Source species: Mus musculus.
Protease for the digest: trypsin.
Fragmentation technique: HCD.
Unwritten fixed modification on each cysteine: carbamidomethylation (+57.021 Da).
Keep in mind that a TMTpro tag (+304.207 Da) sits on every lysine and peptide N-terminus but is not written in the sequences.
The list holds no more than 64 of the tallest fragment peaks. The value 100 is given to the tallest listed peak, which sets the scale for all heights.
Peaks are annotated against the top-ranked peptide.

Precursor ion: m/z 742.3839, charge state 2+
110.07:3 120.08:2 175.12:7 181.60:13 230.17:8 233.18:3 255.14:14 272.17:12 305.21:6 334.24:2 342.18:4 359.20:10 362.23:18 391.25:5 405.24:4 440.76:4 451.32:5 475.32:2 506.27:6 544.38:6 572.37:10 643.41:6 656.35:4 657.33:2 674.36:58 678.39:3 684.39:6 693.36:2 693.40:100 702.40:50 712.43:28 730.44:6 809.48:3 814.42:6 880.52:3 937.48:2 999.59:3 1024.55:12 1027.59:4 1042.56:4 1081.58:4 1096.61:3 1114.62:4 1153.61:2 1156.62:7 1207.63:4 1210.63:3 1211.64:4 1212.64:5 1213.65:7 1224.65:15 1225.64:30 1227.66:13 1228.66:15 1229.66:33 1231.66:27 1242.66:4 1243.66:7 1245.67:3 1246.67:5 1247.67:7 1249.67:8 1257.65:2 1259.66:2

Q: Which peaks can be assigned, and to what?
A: 175.12 = y1 +R; 272.17 = y2 +P; 359.20 = y3 +S; 506.27 = y4 +F; 674.36 = y6 +PA; 362.23 = b1 +G; 572.37 = b3 +PL; 643.41 = b4 +A; 255.14 = y2-NH3; 342.18 = y3-NH3; 656.35 = y6-H2O; 657.33 = y6-NH3; 814.42 = y8-H3PO4; 1024.55 = y10-H3PO4; 712.43 = b5-H3PO4; 809.48 = b6-H3PO4; 880.52 = b7-H3PO4; 1027.59 = b8-H3PO4; 1114.62 = b9-H3PO4; 334.24 = a1; 544.38 = a3; 693.40 = p-H3PO4^2; 120.08 = immonium F; 305.21 = whole tag

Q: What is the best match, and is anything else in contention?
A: GPLAS[+79.9663]PAFSPR (0.99)